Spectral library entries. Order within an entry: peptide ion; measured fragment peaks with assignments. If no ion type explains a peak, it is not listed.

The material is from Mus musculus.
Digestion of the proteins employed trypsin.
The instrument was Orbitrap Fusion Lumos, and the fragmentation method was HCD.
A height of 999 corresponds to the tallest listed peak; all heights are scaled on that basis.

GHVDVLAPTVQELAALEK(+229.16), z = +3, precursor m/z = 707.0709
m/z 157.133: 51 int LA-CO
m/z 167.093: 50 a(2)
m/z 171.113: 55 int PT-CO
m/z 181.097: 142 int PT-H2O
m/z 185.128: 56 int LA
m/z 195.088: 201 b(2)
m/z 199.108: 77 int PT
m/z 215.139: 38 int EL-CO
m/z 228.134: 85 int VQ
m/z 230.113: 50 int QE-CO
m/z 230.170: 246 tag ion
m/z 240.098: 60 int QE-H2O
m/z 243.134: 38 int EL
m/z 258.109: 223 int QE
m/z 280.166: 68 int PTV-H2O
m/z 294.156: 117 b(3)
m/z 298.176: 35 int PTV
m/z 357.177: 51 int VQE
m/z 371.193: 58 int QEL
m/z 376.276: 632 y(1)
m/z 409.183: 214 b(4)
m/z 426.235: 122 int PTVQ
m/z 436.735: 54 b(9)-H2O^2+
m/z 480.257: 96 a(5)
m/z 486.270: 73 b(10)-H2O^2+
m/z 487.308: 89 y(2)-H2O
m/z 505.319: 999 y(2)
m/z 508.252: 275 b(5)
m/z 555.278: 138 int PTVQE
m/z 593.341: 66 a(6)
m/z 618.403: 682 y(3)
m/z 621.336: 392 b(6)
m/z 623.825: 50 b(12)^2+
m/z 664.378: 96 a(7)
m/z 674.362: 38 b(7)-H2O
m/z 689.440: 681 y(4)
m/z 692.373: 984 b(7)
m/z 760.477: 542 y(5)
m/z 872.462: 174 b(17)^2+
m/z 873.561: 137 y(6)
m/z 890.473: 136 b(9)
m/z 971.531: 71 b(10)-H2O
m/z 972.534: 82 b(10)-H2O iso1
m/z 989.541: 138 b(10)
m/z 1002.603: 75 y(7)
m/z 1117.598: 39 b(11)
m/z 1246.643: 74 b(12)
Conf.: high